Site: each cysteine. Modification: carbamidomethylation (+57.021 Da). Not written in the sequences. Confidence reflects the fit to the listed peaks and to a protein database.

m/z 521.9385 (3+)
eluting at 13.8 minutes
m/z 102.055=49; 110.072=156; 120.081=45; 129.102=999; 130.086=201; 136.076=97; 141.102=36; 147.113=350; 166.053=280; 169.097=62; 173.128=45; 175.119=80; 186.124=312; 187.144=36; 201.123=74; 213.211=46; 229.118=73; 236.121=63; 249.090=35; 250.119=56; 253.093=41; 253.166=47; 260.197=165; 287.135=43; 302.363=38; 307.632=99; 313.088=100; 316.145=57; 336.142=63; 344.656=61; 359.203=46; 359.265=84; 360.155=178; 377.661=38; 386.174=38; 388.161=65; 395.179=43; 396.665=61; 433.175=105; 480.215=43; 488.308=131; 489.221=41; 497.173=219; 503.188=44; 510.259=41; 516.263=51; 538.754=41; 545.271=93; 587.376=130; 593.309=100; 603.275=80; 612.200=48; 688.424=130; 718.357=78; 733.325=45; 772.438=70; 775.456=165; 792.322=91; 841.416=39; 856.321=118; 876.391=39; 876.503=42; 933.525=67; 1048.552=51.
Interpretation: KSYHDGTSTVEVLK (0.99)
Calculated mass: 1562.7940 Da
Precursor mass error: -0.2 ppm
Cleavages seen: 12 of 13
Species: Legionella pneumophila
Precursor neutral mass: 1562.794 Da
Ions assigned: 102.055 = Imm-E | 110.072 = Imm-H | 129.102 = y1-H2O+ | 130.086 = y1-NH3+ | 136.076 = Imm-Y | 147.113 = y1+ | 173.128 = internal TV-CO | 201.123 = internal TV | 229.118 = internal VE | 250.119 = b4-NH3++ | 253.093 = internal HD | 260.197 = y2+ | 307.632 = b5-NH3++ | 316.145 = b5++ | 336.142 = b6-NH3++ | 344.656 = b6++ | 359.265 = y3+ | 386.174 = b7-H2O++ | 388.161 = internal SYH | 395.179 = b7++ | 480.215 = b9-H2O++ | 488.308 = y4+ | 489.221 = b9++ | 503.188 = internal SYHD | 538.754 = b10++ | 587.376 = y5+ | 593.309 = y11++ | 603.275 = b11++ | 688.424 = y6+ | 718.357 = y13++ | 775.456 = y7+ | 876.391 = b8+ | 876.503 = y8+ | 933.525 = y9+ | 1048.552 = y10+

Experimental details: Sample species: Legionella pneumophila. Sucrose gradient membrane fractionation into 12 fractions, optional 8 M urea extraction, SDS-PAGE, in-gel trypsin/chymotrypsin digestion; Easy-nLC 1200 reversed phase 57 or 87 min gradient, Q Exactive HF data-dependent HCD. Protein cleavage by trypsin. For these spectra the fragmentation method was HCD.